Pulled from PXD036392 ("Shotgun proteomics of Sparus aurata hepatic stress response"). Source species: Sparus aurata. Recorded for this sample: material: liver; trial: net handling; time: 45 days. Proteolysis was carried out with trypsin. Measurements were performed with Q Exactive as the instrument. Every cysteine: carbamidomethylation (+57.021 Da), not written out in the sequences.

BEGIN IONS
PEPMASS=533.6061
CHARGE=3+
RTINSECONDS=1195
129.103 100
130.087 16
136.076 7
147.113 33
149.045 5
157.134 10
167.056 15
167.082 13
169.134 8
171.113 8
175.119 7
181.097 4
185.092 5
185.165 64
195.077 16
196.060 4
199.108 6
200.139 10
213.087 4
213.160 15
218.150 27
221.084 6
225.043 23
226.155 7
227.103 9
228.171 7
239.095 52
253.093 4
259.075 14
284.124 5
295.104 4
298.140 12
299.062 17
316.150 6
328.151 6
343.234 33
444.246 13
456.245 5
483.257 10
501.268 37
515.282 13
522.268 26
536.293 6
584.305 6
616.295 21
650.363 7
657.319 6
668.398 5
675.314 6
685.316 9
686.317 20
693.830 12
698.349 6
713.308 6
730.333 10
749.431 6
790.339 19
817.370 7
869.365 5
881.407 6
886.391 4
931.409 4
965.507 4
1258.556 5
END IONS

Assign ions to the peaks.
147.113  y1
218.150  y2
444.246  y4
501.268  y5
616.295  y6
730.333  y7
817.370  y8
931.409  y9
1258.556  y12
693.830  y13++
213.160  b2
668.398  b6
129.103  y1-H2O
130.087  y1-NH3
200.139  y2-H2O
483.257  y5-H2O
713.308  y7-NH3
685.316  y13-NH3++
965.507  b9-H2O
185.165  a2
284.124  int GPE
298.140  int PEA
328.151  int PTE
456.245  int KPTE

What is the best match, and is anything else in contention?
LVKPTENSNDGPEAK
ID confidence: 99%